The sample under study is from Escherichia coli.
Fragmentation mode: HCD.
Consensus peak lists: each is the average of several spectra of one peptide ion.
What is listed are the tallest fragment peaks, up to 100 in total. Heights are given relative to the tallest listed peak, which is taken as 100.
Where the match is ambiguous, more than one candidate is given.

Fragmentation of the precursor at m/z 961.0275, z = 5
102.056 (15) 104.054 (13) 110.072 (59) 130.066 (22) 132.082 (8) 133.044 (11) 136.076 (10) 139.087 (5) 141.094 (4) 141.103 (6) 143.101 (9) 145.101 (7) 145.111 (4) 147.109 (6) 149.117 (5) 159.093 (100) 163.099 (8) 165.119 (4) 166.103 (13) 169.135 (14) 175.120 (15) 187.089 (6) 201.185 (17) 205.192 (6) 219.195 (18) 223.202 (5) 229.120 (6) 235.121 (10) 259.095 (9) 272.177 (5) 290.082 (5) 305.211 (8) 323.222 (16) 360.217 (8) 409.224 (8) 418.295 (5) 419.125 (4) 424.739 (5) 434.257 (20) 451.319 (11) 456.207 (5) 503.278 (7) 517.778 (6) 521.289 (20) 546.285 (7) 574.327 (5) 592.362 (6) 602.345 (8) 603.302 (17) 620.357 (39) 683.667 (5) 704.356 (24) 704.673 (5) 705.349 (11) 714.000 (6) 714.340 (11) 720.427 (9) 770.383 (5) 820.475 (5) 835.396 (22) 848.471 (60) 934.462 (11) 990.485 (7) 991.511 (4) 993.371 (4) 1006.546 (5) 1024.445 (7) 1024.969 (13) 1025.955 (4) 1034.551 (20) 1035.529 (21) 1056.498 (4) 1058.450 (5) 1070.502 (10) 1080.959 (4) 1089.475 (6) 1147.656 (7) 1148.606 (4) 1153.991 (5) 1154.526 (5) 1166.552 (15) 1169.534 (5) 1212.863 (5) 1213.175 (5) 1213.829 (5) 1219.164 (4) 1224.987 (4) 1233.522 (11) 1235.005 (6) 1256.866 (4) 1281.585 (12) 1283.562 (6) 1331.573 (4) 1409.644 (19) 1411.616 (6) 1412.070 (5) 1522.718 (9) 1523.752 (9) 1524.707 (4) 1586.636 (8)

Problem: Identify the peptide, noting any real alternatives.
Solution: (+304.21)-ESVVEWLMTNHPHDC(+57.02)PVC(+57.02)EEGGNC(+57.02)HLQDMTVMTGHSFR (prob. 99%)

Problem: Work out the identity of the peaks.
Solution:
imm(E): 102.056
imm(M): 104.054
imm(H): 110.072
imm(C(cam)): 133.044
imm(W): 159.093
y1: 175.120
int(VE): 229.120
int(HP): 235.121
int(EE): 259.095
int(C(+57.02)E): 290.082
cleaved tag: 305.211
y3: 409.224
int(C(+57.02)EE): 419.125
b1: 434.257
b2-H2O: 503.278
b2: 521.289
y4: 546.285
a3: 592.362
b3-H2O: 602.345
y5: 603.302
b3: 620.357
y6: 704.356
y6 iso1: 705.349
b15^3: 714.000
b15^3 iso1: 714.340
a5: 820.475
y7: 835.396
b5: 848.471
y8: 934.462
b14^2: 990.485
a6: 1006.546
y18^2: 1024.445
b6: 1034.551
y9: 1035.529
b15^2: 1070.502
b7: 1147.656
y10: 1166.552
y21-NH3^2: 1224.987
y21^2: 1233.522
y11: 1281.585
y23^2: 1331.573
y12: 1409.644
y24^2: 1411.616
y13: 1522.718

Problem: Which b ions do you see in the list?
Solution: b1, b2, b3, b5, b6, b7, b14 and b15.

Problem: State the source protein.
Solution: NADH-quinone oxidoreductase subunit G (nuoG, P33602), residues 89 to 126.

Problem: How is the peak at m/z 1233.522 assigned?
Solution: m/z 1233.522 corresponds to y21^2, i.e. the last 21 residues (CEEGGNCHLQDMTVMTGHSFR), charge 2+.